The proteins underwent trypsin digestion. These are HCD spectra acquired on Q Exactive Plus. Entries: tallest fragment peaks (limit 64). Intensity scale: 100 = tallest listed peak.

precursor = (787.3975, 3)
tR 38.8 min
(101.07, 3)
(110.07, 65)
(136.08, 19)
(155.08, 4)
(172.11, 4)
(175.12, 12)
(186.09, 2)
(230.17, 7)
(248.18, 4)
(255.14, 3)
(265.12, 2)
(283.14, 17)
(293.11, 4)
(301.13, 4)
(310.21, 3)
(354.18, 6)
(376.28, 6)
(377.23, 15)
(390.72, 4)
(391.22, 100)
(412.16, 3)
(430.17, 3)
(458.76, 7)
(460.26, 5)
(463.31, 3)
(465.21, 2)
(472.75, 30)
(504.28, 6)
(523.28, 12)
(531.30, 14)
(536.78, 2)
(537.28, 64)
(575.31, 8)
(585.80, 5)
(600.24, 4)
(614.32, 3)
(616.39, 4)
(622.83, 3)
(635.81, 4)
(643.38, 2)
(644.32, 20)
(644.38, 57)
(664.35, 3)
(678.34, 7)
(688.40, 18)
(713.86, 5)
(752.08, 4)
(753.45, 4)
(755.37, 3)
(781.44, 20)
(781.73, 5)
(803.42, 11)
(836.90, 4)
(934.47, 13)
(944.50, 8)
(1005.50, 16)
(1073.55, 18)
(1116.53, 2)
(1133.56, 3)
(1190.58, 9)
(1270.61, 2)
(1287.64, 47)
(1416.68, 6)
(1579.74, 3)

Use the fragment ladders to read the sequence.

The precursor sits at m/z 787.3975 with charge 3+, so the neutral mass is 2359.171 Da.

y series (read from the C-terminus; start 19.018, water plus a proton):
y1 175.12: +156.10 = R
y ion 504.28: +329.16 = residues not identified by this step
y ion 575.31: +71.03 = A
y ion 688.40: +113.09 = L/I
y ion 803.42: +115.02 = D
y ion 934.47: +131.05 = M
y ion 1005.50: +71.03 = A
y ion 1133.56: +128.06 = Q
y ion 1190.58: +57.02 = G
y ion 1287.64: +97.06 = P
y ion 1416.68: +129.04 = E
y ion 1579.74: +163.06 = Y
Interval from the last y ion to the full peptide (MH+): 780.44 = residues not identified by this step

From a start of one proton (1.007), the b ions read from the N-terminal end:
b2 460.26: +459.25 = possibly E + T, or M + V, after taking off the terminal +229.16 (order not shown)
b3 531.30: +71.04 = A
b4 644.38: +113.08 = L/I
b5 781.44: +137.06 = H
b6 944.50: +163.06 = Y
b7 1073.55: +129.05 = E

From these steps alone: {459.25}ALHYEPGQAMDLA{329.16}R. L = Leu or Ile.

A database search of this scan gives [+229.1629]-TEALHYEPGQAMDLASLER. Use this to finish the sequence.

[+229.1629]-TE weighs 459.253, for the gap of 459.25.
SLE weighs 329.159, for the gap of 329.16.
Whole peptide: calculated 2359.168 Da, measured 2359.171.

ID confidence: 99%
Annotation: y1 (175.12) | y4 (504.28) | y5 (575.31) | y6 (688.40) | y7 (803.42) | y8 (934.47) | y9 (1005.50) | y10 (1133.56) | y11 (1190.58) | y12 (1287.64) | y12^2 (644.32) | y13 (1416.68) | y14 (1579.74) | b2 (460.26) | b3 (531.30) | b4 (644.38) | b5 (781.44) | b5^2 (391.22) | b6 (944.50) | b6^2 (472.75) | b7 (1073.55) | b7^2 (537.28) | b8^2 (585.80) | b9^2 (614.32) | b10^2 (678.34) | b11^2 (713.86) | b13^2 (836.90) | y10-17 (1116.53) | y12-17 (1270.61) | y12-17^2 (635.81) | a4 (616.39) | a5 (753.45) | precursor-17^3 (781.73) | internal PG (155.08) | internal GQ (186.09) | internal YE-28 (265.12) | internal PGQ (283.14) | internal YE (293.11) | internal HY (301.13) | internal PGQA (354.18) | internal HYE-18 (412.16) | internal HYE (430.17) | internal PGQAMD (600.24) | Imm-Q (101.07) | Imm-H (110.07) | Imm-Y (136.08) | whole tag (230.17)